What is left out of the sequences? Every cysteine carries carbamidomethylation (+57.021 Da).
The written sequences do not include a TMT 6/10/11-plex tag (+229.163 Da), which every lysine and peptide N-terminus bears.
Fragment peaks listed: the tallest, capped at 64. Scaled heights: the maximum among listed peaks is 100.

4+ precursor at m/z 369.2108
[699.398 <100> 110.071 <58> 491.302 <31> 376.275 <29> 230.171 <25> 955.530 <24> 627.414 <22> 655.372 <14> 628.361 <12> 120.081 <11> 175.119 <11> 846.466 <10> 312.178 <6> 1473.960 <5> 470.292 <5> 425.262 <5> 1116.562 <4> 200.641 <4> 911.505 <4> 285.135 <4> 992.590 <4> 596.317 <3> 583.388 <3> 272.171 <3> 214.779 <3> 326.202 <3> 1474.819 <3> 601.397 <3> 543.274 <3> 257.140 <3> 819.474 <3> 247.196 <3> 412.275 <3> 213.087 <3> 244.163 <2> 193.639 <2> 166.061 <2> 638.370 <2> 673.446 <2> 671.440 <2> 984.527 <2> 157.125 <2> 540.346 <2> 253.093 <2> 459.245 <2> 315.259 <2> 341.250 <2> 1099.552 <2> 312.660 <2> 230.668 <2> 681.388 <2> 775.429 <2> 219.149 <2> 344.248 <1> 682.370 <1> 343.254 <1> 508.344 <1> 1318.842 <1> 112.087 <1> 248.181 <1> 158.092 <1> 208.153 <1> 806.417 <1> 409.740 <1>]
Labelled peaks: 376.275 -> y1; 491.302 -> y2; 628.361 -> y3; 775.429 -> y4; 193.639 -> b1++; 244.163 -> b2++; 699.398 -> b4; 846.466 -> b5; 470.292 -> b2-NH3; 681.388 -> b4-H2O; 682.370 -> b4-NH3; 213.087 -> int(PD); 253.093 -> int(HD); 257.140 -> int(FH-CO); 285.135 -> int(FH); 110.071 -> imm. H; 112.087 -> imm. R-NH3; 120.081 -> imm. F; 230.171 -> intact tag
Peptide: RTPDFHDK
Estimated probability: 0.99
Modified residues: only the fixed ones | Molecular formula: C60[13C]8H106N16[15N]2O18 | Theoretical neutral mass: 1472.8142 Da | Explained intensity: 64% | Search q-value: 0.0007 | Species: Homo sapiens | Residues whose order the peaks leave open: P3-D4

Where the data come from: Sample source (organism): Homo sapiens. The sample: material: esophageal biopsy; multiplexed: Barrett's esophagus, paired adjacent normal and non-Barrett's control biopsies. The digestion used trypsin. Spectra were acquired on Q Exactive HF-X. Where isotope peaks gave a fragment's charge, it was converted to its singly charged m/z.